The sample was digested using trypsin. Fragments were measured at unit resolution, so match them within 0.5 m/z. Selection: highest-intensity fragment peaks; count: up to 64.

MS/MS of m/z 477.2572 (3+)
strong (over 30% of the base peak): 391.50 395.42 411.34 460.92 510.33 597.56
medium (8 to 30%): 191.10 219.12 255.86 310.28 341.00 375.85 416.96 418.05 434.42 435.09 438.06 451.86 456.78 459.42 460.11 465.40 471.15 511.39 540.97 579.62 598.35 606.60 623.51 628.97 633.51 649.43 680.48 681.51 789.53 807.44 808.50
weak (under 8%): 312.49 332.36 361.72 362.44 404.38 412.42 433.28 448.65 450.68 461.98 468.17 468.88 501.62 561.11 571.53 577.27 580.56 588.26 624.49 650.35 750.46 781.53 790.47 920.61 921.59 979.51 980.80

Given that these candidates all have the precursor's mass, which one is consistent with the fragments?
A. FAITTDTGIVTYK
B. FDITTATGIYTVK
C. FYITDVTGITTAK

A: FAITTDTGIVTYK.

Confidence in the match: 0.99
Assigned peaks: 191.10 a2 | 219.12 b2 | 255.86 y4^2+ | 310.28 y2 | 332.36 b3 | 341.00 y6^2+ | 375.85 b7^2+ | 391.50 y7^2+ | 395.42 b8-H2O^2+ | 404.38 b8^2+ | 411.34 y3 | 412.42 y3 iso1 | 433.28 b4 | 451.86 b9-H2O^2+ | 460.92 b9^2+ | 510.33 y4 | 511.39 y4 iso1 | 540.97 y10-H2O^2+ | 561.11 b11^2+ | 597.56 y11-H2O^2+ | 606.60 y11^2+ | 623.51 y5 | 624.49 y5 iso1 | 649.43 b6 | 650.35 b6 iso1 | 680.48 y6 | 681.51 y6 iso1 | 750.46 b7 | 781.53 y7 | 807.44 b8 | 808.50 b8 iso1 | 920.61 b9